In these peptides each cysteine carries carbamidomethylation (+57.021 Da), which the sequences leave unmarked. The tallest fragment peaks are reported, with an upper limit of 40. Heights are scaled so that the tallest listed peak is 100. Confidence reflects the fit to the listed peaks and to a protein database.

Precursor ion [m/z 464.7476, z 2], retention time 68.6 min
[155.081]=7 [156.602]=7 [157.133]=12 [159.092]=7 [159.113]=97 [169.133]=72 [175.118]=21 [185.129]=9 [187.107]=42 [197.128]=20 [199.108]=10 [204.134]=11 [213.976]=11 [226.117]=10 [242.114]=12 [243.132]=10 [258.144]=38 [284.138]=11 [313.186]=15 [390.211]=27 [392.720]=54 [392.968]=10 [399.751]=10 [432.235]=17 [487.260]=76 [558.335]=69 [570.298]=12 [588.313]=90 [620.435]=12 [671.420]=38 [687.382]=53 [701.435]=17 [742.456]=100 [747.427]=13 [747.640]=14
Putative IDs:
* SGPVTPWGK	confident, 99%
Modified residues: none
Molecular formula: C43H65N11O12
Calculated mass: 927.4814 Da
Precursor error: -0.8 ppm
Share of listed intensity explained: 37%
Bond coverage: 6 of 8
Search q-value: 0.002
Measured neutral mass: 927.481 Da
Order not fixed by the main ion series: S1-G2, G8-K9
Annotation: W immonium 159.092; y2-NH3 187.107; y2 204.134; b3 242.114; y3 390.211; y7^2+ 392.720; y4 487.260; y5-H2O 570.298; y5 588.313; y6 687.382

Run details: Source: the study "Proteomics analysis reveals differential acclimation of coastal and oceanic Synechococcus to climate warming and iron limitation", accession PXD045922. The sample: organism: Synechococcus sp; material: cells; medium: Aquil synthetic seawater. Proteolytic enzyme: trypsin. For these measurements the instrument was Q Exactive.